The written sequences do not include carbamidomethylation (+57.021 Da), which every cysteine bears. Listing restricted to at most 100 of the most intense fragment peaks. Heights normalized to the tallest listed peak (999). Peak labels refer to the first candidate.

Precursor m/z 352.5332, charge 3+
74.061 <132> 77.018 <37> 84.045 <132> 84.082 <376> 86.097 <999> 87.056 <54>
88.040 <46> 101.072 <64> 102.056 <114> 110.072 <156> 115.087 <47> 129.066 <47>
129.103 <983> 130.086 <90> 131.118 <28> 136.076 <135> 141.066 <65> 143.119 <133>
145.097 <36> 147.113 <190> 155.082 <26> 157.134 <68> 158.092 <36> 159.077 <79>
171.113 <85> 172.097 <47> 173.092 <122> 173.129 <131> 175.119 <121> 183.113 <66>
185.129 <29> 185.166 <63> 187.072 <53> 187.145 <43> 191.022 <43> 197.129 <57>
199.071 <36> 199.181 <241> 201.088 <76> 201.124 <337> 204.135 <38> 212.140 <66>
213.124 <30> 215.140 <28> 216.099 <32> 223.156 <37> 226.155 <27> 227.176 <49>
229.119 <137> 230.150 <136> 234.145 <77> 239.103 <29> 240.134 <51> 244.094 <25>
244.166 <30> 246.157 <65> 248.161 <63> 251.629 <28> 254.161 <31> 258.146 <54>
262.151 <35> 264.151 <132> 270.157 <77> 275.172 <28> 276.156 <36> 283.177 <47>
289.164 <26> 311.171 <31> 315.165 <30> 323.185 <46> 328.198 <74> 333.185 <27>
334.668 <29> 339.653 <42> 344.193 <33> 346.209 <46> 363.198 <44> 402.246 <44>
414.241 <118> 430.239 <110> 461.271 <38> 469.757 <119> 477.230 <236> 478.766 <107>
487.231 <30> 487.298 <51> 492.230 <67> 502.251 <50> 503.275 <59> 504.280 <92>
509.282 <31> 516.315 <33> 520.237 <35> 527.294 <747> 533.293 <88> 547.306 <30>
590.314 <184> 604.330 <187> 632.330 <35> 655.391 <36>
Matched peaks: 175.119: y_1, 262.151: y_2, 333.185: y_3, 430.239: y_4, 527.294: y_5, 264.151: y_5++, 655.391: y_6, 328.198: y_6++, 414.241: y_8++, 478.766: y_9++, 229.119: b_2, 158.092: y_1-NH3, 509.282: y_5-H2O, 469.757: y_9-H2O++, 201.124: a_2, 74.061: T immonium, 84.045: E-H2O immonium, 84.082: K-NH3 immonium, 102.056: E immonium
Peptide matches:
1. VEATKPPASR, probability 99%
PTMs: none
Formula: C45H78N14O15
Monoisotopic mass: 1054.5771 Da
Mass error: +0.6 ppm
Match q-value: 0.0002
From protein: 27S pre-rRNA (guanosine(2922)-2'-O)-methyltransferase (SPB1, P25582)
Location: 180-189
Measured neutral mass: 1054.578 Da

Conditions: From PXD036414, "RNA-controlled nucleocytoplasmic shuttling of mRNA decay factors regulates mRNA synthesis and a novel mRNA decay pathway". Species of origin: Saccharomyces cerevisiae. FLAG-tagged Xrn1 interactome affinity purified from yeast, separated by SDS-PAGE, in-gel trypsin digestion, LC-MS/MS on Q Exactive. Recorded for this sample: treatment: anti-FLAG pull-down (bait Xrn1-FLAG); extract: SDS-PAGE in-gel tryptic digest. The sample was digested using trypsin. Spectra were acquired by HCD fragmentation; the instrument was Q Exactive.